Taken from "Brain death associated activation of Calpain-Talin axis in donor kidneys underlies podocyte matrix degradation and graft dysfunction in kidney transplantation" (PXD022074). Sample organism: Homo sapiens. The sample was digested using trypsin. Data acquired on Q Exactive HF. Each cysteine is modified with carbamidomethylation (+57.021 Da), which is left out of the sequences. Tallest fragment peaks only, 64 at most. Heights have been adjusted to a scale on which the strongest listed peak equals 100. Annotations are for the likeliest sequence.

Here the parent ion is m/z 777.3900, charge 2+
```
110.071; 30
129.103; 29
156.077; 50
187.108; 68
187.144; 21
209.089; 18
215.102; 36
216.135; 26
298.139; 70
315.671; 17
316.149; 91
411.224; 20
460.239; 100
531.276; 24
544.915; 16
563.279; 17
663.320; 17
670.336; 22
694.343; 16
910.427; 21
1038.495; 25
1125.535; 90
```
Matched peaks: 460.24 -> y4; 531.28 -> y5; 694.34 -> y6; 910.43 -> y8; 1038.50 -> y9; 1125.54 -> y10; 563.28 -> y10(2+); 670.34 -> y12(2+); 215.10 -> b2; 316.15 -> b3; 129.10 -> y1-H2O; 298.14 -> b3-H2O; 411.22 -> b4-H2O; 187.11 -> a2; 216.14 -> int(SK)
Ranked matches:
  DVTISKSEYAPSEK (confidence 0.99)
PTMs: none; Molecular formula: C67H108N16O26; Calculated monoisotopic mass: 1552.7621 Da; Error: +2.2 ppm; Explained intensity: 79%; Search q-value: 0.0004; Taxon: Homo sapiens; Residues whose order the peaks leave open: D1-V2, S7-E8, P11-K14